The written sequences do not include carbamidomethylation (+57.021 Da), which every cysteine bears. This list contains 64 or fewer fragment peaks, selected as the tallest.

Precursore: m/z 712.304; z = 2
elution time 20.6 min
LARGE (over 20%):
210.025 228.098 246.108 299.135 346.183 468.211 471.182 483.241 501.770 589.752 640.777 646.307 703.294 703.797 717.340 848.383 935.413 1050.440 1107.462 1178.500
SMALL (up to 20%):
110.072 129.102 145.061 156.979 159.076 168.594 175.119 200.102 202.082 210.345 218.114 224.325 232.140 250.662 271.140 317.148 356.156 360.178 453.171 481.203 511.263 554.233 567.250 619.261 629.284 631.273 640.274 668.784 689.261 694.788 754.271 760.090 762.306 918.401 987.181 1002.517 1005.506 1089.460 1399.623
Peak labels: H immonium = 110.072, b(2) = 145.061, internal GT = 159.076, y(1) = 175.119, a(3) = 218.114, b(3)-H2O = 228.098, y(2) = 232.140, b(3) = 246.108, b(4)-H2O = 299.135, b(4) = 317.148, y(3) = 346.183, b(5)-H2O = 356.156, y(8)^2 = 468.211, b(6)-H2O = 471.182, y(4) = 483.241, y(10)^2 = 554.233, y(11)^2 = 589.752, y(5)-NH3 = 629.284, y(12)-H2O^2 = 631.273, y(12)^2 = 640.274, y(12)^2 13C = 640.777, y(5) = 646.307, y(13)^2 = 668.784, b(8)-H2O = 689.261, precursor-H2O^2 = 703.294, precursor-NH3^2 = 703.797, y(6) = 717.340, y(7) = 848.383, y(8) = 935.413, y(9) = 1050.440, y(10)-H2O = 1089.460, y(10) = 1107.462, y(11) = 1178.500
Proposed sequence: SGTAGDSMAYHNGR
Certainty: secure, 99%
PTMs: none; Calculated mass: 1422.5946 Da; Bond coverage: 13 of 13; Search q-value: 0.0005; Species: Homo sapiens; Specificity: one end was not made by the enzyme

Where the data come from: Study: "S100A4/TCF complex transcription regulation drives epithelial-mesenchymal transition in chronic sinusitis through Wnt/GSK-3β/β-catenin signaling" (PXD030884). Material from Homo sapiens was analysed. Proteins were proteolysed with trypsin. Instrument: Q Exactive HF, HCD.